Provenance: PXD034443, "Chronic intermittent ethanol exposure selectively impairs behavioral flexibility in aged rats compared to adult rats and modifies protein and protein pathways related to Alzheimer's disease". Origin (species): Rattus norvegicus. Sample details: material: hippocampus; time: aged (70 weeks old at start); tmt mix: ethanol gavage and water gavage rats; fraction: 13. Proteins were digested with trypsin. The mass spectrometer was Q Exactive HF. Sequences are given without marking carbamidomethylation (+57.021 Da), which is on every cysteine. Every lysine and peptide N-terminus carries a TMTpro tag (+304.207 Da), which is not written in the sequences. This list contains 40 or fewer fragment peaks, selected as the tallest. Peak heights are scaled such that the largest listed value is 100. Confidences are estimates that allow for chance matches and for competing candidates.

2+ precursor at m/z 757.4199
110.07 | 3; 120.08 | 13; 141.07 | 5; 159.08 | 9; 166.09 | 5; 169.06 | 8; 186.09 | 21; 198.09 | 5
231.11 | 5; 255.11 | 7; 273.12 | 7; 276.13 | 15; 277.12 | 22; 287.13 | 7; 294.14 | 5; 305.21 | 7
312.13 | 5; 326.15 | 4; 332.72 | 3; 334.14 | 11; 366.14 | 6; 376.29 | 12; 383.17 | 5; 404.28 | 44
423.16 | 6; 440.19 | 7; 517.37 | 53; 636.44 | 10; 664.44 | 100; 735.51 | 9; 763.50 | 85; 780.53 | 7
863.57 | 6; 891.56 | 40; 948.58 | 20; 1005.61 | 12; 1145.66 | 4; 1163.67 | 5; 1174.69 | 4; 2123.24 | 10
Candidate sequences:
1. VIFVQGGGTGQF (0.99)
Mods: only the fixed ones
Calculated mass: 1512.8261 Da
Matched intensity: 86%
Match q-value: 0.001
Precursor neutral mass: 1512.825 Da
Cleavage: one end was not made by the enzyme
Order not fixed by the main ion series: G8-T9
Assigned peaks:
120.08 → imm(F)
141.07 → int. GT-H2O
159.08 → int. GT
166.09 → y1
186.09 → int. QG
273.12 → int. GGGT
276.13 → y2-H2O
277.12 → y2-NH3
287.13 → int. TGQ
294.14 → y2
305.21 → whole tag
334.14 → y3-NH3
376.29 → a1
404.28 → b1
517.37 → b2
636.44 → a3
664.44 → b3
735.51 → a4
763.50 → b4
863.57 → a5
891.56 → b5
948.58 → b6
1005.61 → b7
1145.66 → b9-H2O
1163.67 → b9